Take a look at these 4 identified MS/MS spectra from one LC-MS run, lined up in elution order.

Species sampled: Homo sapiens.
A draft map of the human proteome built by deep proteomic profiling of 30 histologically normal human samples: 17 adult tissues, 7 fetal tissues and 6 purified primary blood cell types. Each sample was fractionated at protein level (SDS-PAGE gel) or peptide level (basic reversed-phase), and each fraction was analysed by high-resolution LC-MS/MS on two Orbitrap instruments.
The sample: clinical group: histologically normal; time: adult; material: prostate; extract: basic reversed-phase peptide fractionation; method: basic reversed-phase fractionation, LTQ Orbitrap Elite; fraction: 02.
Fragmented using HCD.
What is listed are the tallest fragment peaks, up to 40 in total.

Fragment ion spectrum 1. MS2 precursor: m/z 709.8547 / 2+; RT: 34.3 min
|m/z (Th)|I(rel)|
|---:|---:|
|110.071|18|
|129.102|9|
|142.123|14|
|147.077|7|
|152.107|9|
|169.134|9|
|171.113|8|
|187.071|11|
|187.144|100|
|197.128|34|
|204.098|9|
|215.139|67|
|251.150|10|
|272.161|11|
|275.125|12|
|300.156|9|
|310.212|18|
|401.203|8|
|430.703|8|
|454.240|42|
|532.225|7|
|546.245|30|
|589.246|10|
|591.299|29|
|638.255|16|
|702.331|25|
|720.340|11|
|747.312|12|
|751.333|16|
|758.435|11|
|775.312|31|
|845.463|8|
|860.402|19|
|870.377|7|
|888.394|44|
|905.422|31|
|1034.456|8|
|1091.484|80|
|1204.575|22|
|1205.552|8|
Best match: LTIGEGQQ[+0.9840]HHLGGA
Confidence: 0.90
Could also be: LTIGEGQ[+0.9840]QHHLGGA, 0.10
Precursor mass error: -0.1 ppm
Share of listed intensity explained: 74%
Bond coverage: 9 of 13
Taxon: Homo sapiens
Order not shown by the fragments: L1-T2, G6-Q7, H10-L11, G13-A14
Identified fragments, assuming the first:
- 187.144: a2
- 1091.484: y11
- 215.139: b2
- 888.394: y9-NH3
- 454.240: y5
- 197.128: b2-H2O
- 905.422: y9
- 546.245: y11(2+)
- 591.299: y6
- 1204.575: y12
- 110.071: Imm-H
- 310.212: b3-H2O
- 275.125: internal HH
- 272.161: internal TIG
- 720.340: y7
- 187.071: internal GE
- 251.150: internal HL
- 204.098: y3
- 300.156: internal IGE
- 171.113: internal IG
- 1034.456: y10
- 401.203: internal TIGE
- 532.225: internal QQ[+0.9840]HH
- 147.077: y2

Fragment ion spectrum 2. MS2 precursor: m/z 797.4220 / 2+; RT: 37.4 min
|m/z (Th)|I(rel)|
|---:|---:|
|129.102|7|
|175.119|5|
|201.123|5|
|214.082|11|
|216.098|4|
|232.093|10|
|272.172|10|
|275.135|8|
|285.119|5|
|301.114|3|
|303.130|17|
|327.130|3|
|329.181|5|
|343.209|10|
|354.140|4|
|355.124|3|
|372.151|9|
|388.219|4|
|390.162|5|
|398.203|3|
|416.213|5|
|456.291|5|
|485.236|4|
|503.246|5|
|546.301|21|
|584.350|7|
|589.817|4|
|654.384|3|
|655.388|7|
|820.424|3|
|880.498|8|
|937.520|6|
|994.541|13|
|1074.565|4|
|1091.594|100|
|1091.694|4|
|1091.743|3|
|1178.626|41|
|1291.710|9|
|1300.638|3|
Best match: SSGALSPGGPQAQIAPR
Confidence: 0.99
Precursor mass error: +1.5 ppm
Share of listed intensity explained: 87%
Bond coverage: 13 of 16
Taxon: Homo sapiens
Order not shown by the fragments: S1-G3, P10-Q11
Identified fragments:
- 1091.594: y11
- 1178.626: y12
- 546.301: y11(2+)
- 303.130: b4
- 994.541: y10
- 214.082: b3-H2O
- 343.209: y3
- 232.093: b3
- 272.172: y2
- 1291.710: y13
- 275.135: a4
- 880.498: y8
- 584.350: y5
- 655.388: y6
- 937.520: y9
- 285.119: b4-H2O
- 416.213: b5
- 175.119: y1
- 329.181: internal SGAL
- 503.246: b6
- 456.291: y4
- 201.123: internal LS
- 388.219: a5
- 216.098: internal SGA
- 1074.565: y11-NH3
- 485.236: b6-H2O
- 589.817: y12(2+)
- 398.203: b5-H2O

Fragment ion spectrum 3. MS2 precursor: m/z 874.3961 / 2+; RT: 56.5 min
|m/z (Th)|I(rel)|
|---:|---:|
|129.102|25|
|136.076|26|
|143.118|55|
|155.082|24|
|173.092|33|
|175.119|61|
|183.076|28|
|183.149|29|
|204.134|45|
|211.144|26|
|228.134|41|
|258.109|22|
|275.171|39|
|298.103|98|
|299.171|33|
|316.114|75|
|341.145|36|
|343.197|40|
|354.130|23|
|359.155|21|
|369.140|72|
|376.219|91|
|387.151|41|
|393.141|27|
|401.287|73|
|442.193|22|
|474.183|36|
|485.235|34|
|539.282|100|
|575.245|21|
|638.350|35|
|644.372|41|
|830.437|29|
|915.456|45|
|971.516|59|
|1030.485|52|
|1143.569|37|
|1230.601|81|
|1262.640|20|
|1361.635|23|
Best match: EADAMSLDGGYVYTAGK
Confidence: 0.99
Precursor mass error: +0.3 ppm
Share of listed intensity explained: 59%
Bond coverage: 11 of 16
Taxon: Homo sapiens
Order not shown by the fragments: E1-D3, G9-Y11, G16-K17
Identified fragments:
- 539.282: y5
- 298.103: b3-H2O
- 376.219: y4
- 1230.601: y12
- 316.114: b3
- 369.140: b4-H2O
- 1030.485: y10
- 915.456: y9
- 204.134: y2
- 387.151: b4
- 275.171: y3
- 1143.569: y11
- 638.350: y6
- 173.092: a2
- 183.076: b2-H2O
- 393.141: internal DGGY
- 136.076: Imm-Y
- 129.102: y1-H2O
- 1361.635: y13
- 258.109: internal ADA
- 359.155: a4

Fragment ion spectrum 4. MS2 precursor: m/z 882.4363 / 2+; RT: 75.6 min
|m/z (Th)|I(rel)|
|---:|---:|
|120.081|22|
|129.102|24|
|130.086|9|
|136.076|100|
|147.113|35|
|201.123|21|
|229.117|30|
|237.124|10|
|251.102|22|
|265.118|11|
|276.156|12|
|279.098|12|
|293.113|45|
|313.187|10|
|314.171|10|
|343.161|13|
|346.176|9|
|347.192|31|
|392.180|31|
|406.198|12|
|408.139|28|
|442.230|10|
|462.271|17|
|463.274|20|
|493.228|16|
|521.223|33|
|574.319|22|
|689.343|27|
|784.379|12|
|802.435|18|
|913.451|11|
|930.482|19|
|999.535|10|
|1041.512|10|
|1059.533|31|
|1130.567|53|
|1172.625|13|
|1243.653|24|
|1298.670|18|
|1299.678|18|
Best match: LDYELAEQLDNIAEK
Confidence: 0.99
Precursor mass error: -2.5 ppm
Share of listed intensity explained: 82%
Bond coverage: 12 of 14
Taxon: Homo sapiens
Order not shown by the fragments: L1-D2, N11-I12
Identified fragments:
- 136.076: Imm-Y
- 1130.567: y10
- 293.113: internal YE
- 147.113: y1
- 521.223: b4
- 347.192: y3
- 1059.533: y9
- 392.180: b3
- 229.117: b2
- 408.139: internal DYE
- 689.343: y6
- 1243.653: y11
- 129.102: y1-H2O
- 251.102: internal DY-CO
- 574.319: y5
- 201.123: a2
- 930.482: y8
- 802.435: y7
- 493.228: a4
- 343.161: internal LDN
- 279.098: internal DY
- 276.156: y2
- 406.198: internal YEL
- 913.451: y8-NH3
- 265.118: internal YE-CO
- 442.230: internal LAEQ
- 314.171: internal ELA
- 1041.512: y9-H2O
- 130.086: y1-NH3